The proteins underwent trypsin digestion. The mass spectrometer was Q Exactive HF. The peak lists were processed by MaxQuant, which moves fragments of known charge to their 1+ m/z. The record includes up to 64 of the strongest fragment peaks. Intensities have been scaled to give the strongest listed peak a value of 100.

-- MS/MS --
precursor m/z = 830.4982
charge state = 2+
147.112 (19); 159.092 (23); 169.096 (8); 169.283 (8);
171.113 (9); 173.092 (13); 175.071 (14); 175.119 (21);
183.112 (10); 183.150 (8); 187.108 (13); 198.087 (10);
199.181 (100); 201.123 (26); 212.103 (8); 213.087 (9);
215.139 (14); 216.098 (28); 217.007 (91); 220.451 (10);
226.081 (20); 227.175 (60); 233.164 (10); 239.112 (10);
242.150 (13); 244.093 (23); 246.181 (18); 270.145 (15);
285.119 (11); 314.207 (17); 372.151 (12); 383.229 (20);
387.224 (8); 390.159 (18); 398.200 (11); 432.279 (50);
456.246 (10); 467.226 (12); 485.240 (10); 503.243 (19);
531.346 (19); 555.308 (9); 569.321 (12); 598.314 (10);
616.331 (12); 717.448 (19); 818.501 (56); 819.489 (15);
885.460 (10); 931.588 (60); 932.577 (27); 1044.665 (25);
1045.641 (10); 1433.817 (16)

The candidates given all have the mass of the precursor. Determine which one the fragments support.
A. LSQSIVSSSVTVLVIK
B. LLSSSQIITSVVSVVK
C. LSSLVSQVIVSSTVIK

Option B, LLSSSQIITSVVSVVK. Series b and y, matched ions: 2 for A, 12 for B and 2 for C.

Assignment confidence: near certain, 99%
Fragment ions: 147.112 is y1; 246.181 is y2; 432.279 is y4; 531.346 is y5; 717.448 is y7; 818.501 is y8; 931.588 is y9; 1044.665 is y10; 1433.817 is y14; 227.175 is b2; 314.207 is b3; 616.331 is b6; 383.229 is b4-H2O; 598.314 is b6-H2O; 199.181 is a2; 169.096 is internal SV-H2O; 175.071 is internal SS; 183.112 is internal LS-H2O; 187.108 is internal SV; 198.087 is internal SQ-H2O; 201.123 is internal LS; 215.139 is internal IT; 216.098 is internal SQ; 242.150 is internal QI; 387.224 is internal TSVV; 390.159 is internal SSSQ